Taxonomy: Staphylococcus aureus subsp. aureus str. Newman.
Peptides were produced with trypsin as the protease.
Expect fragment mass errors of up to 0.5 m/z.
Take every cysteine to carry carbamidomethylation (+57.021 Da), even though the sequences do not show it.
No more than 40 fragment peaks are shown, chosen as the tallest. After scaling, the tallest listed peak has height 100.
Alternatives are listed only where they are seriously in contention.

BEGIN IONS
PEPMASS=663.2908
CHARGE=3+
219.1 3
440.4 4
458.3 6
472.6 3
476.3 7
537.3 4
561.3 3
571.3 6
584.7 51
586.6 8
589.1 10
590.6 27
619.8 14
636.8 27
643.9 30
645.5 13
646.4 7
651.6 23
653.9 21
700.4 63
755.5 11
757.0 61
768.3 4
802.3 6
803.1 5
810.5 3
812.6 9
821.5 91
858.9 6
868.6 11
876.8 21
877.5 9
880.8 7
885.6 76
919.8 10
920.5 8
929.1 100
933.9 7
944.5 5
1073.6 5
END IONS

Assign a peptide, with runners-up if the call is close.
MSQEILNVEGMSCGHCK[Label:13C(6)15N(2)] - almost certain

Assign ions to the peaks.
219.1 b2, 472.6 y8^2, 476.3 b4, 537.3 y9^2, 561.3 a5, 571.3 b5-H2O, 589.1 b5, 590.6 y15^3, 619.8 y16^3, 643.9 y11^2, 651.6 b12-H2O^2, 700.4 y12^2, 757.0 y13^2, 812.6 y14-H2O^2, 821.5 y14^2, 876.8 y15-H2O^2 or y15-NH3^2, 885.6 y15^2, 919.8 y16-H2O^2, 929.1 y16^2, 944.5 y8

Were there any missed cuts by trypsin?
No site was missed.

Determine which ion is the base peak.
The m/z 929.1 peak is y16^2, meaning the last 16 residues (SQEILNVEGMSCGHCK), charge 2+.